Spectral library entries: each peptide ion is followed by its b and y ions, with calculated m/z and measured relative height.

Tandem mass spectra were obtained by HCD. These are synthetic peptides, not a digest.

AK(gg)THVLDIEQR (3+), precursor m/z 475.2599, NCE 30
[
175.119 0.100 y(1)+
273.156 0.050 y(4)++
276.648 0.120 b(4)++
303.178 0.340 y(2)+
314.182 0.030 b(2)+
326.182 0.100 b(5)++
382.724 0.040 b(6)++
387.211 0.040 y(6)++
432.220 0.390 y(3)+
436.745 0.020 y(7)++
440.238 0.110 b(7)++
505.275 0.140 y(8)++
545.304 0.470 y(4)+
552.289 0.450 b(4)+
555.799 0.440 y(9)++
651.357 0.130 b(5)+
660.331 1.000 y(5)+
676.868 0.120 y(10)++
764.441 0.020 b(6)+
773.415 0.770 y(6)+
872.484 0.250 y(7)+
879.468 0.080 b(7)+
992.552 0.010 b(8)+
1009.543 0.040 y(8)+
1110.590 0.030 y(9)+
]

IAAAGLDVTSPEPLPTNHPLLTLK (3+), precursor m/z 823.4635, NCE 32
[
147.113 0.130 y(1)+
185.128 0.770 b(2)+
256.166 0.730 b(3)+
260.197 0.120 y(2)+
327.203 0.130 b(4)+
361.245 0.220 y(3)+
384.224 0.370 b(5)+
468.287 0.020 y(8)++
474.329 0.090 y(4)+
497.308 0.100 b(6)+
518.811 0.030 y(9)++
567.338 0.890 y(10)++
587.413 0.030 y(5)+
612.335 0.150 b(7)+
623.880 0.040 y(11)++
672.406 0.750 y(12)++
684.465 0.480 y(6)+
711.404 0.080 b(8)+
736.927 0.020 y(13)++
785.454 0.520 y(14)++
812.451 0.030 b(9)+
821.524 0.110 y(7)+
828.970 0.270 y(15)++
879.493 0.190 y(16)++
899.483 0.030 b(10)+
929.028 0.080 y(17)++
935.567 0.070 y(8)+
986.541 0.100 y(18)++
1036.615 0.070 y(9)+
1043.083 0.030 y(19)++
1071.594 0.080 y(20)++
1107.112 0.040 y(21)++
1125.579 0.040 b(12)+
1133.668 1.000 y(10)+
1142.631 0.030 y(22)++
1178.150 0.010 y(23)++
1246.752 0.100 y(11)+
1343.805 0.540 y(12)+
1472.847 0.040 y(13)+
1569.900 0.320 y(14)+
1656.932 0.070 y(15)+
]

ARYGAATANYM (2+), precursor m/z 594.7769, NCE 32
[
150.058 0.160 y(1)+
228.146 0.020 b(2)+
313.122 0.200 y(2)+
346.180 0.040 b(7)++
381.698 0.030 b(8)++
438.720 0.020 b(9)++
448.230 0.020 b(4)+
519.267 0.080 b(5)+
520.251 0.130 b(10)++
590.305 0.200 b(6)+
691.352 0.230 b(7)+
762.389 0.310 b(8)+
876.432 1.000 b(9)+
1039.496 0.080 b(10)+
]

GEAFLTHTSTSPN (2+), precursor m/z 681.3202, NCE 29
[
133.061 0.210 y(1)+
187.071 0.120 b(2)+
230.114 1.000 y(2)+
258.108 0.110 b(3)+
317.146 0.090 y(3)+
405.177 0.040 b(4)+
857.415 0.060 b(8)+
957.464 0.060 y(9)+
1104.532 0.050 y(10)+
1132.527 0.150 b(11)+
]

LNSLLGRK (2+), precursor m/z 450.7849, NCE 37
[
147.113 0.080 y(1)+
228.134 0.390 b(2)+
237.163 0.010 y(4)++
293.705 0.030 y(5)++
303.214 0.030 y(2)+
315.166 0.210 b(3)+
337.221 0.050 y(6)++
360.235 0.390 y(3)+
394.243 0.040 y(7)++
473.319 0.890 y(4)+
586.404 0.370 y(5)+
673.436 1.000 y(6)+
787.478 0.500 y(7)+
]